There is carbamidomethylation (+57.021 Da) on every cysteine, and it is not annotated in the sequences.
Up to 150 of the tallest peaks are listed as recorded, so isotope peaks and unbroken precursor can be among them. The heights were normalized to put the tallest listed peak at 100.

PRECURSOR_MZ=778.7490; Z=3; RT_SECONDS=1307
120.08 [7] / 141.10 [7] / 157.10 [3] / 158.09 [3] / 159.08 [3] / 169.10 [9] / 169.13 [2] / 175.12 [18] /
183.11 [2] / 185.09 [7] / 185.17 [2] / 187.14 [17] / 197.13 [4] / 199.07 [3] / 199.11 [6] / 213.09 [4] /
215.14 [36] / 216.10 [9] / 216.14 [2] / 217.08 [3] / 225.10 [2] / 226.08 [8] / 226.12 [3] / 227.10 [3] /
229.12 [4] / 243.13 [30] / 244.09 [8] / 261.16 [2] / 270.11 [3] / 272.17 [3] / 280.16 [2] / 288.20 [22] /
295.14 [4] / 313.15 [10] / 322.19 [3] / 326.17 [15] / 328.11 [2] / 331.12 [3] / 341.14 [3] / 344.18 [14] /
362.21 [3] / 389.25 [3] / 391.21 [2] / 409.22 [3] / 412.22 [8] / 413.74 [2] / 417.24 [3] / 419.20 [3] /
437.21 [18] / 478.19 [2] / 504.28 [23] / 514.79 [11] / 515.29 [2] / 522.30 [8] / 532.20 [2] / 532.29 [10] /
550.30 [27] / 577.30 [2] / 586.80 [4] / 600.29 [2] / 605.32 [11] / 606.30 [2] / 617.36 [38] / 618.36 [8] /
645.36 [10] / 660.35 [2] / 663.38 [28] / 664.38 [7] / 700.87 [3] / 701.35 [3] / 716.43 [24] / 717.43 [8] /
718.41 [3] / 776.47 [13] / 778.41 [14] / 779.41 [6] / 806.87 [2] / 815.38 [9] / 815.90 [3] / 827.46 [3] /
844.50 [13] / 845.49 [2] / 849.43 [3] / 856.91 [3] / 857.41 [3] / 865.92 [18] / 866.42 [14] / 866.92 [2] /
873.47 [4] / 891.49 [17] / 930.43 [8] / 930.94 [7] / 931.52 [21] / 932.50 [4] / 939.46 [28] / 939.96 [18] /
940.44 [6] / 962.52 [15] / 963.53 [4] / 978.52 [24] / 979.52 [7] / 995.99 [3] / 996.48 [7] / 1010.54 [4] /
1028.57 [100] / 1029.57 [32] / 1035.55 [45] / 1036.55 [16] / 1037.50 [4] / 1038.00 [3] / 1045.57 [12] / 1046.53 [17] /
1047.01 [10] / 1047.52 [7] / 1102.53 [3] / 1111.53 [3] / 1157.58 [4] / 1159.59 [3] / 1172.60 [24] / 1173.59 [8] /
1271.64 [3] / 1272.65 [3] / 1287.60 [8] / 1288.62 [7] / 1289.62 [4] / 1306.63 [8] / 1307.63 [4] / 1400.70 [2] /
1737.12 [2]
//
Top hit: EVAHIIIDATNEPSQVISEIR 99%
Calculated mass: 2333.2227 Da | Mass error: +1.1 ppm | Bond coverage: 17 of 20 | Species: Escherichia coli | Order not fixed by the main ion series: E1-V2, A3-H4, N11-E12
Fragment annotation: 175.12 y(1)+, 288.20 y(2)+, 417.24 y(3)+, 504.28 y(4)+, 617.36 y(5)+, 716.43 y(6)+, 844.50 y(7)+, 931.52 y(8)+, 1028.57 y(9)+, 514.79 y(9)++, 1271.64 y(11)+, 229.12 b(2)+, 437.21 b(4)+, 550.30 b(5)+, 663.38 b(6)+, 776.47 b(7)+, 891.49 b(8)+, 962.52 b(9)+, 532.29 b(10)++, 158.09 y(1)-NH3+, 827.46 y(7)-NH3+, 413.74 y(7)-H2O++, 419.20 b(4)-H2O+, 645.36 b(6)-H2O+, 873.47 b(8)-H2O+, 1045.57 b(10)-H2O+, 1159.59 b(11)-H2O+, 409.22 a(4)+, 522.30 a(5)+, 157.10 int. PS-CO, 185.09 int. PS, 199.07 int. SE-H2O, 199.11 int. EP-CO, 215.14 int. EI-CO, 216.10 int. TN, 217.08 int. SE, 226.08 int. NE-H2O, 227.10 int. EP, 243.13 int. EI, 244.09 int. NE, 295.14 int. PSQ-H2O, 313.15 int. PSQ, 322.19 int. AHI, 341.14 int. NEP, 412.22 int. PSQV, 216.14 int. EI-CO M+1, 515.29 y(9)++ M+1, 618.36 y(5)+ M+1, 717.43 y(6)+ M+1, 963.53 b(9)+ M+1, 1029.57 y(9)+ M+1, 1272.65 y(11)+ M+1

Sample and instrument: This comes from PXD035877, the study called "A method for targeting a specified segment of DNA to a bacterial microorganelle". Sample source (organism): Escherichia coli. The sample: strain: JW0336 (Keio collection, lacI deletion); material: affinity-purified Pdu microcompartments; treatment: L-arabinose induction; dose: 0.4% L-arabinose; time: 1 h induction; medium: M9 minimal medium with 0.2% glucose; extract: SDS-PAGE gel band tryptic digest; method: nanoLC C18, solariX XR FT-ICR, HCD MS/MS. Proteins were proteolysed with trypsin. The data were collected using HCD fragmentation.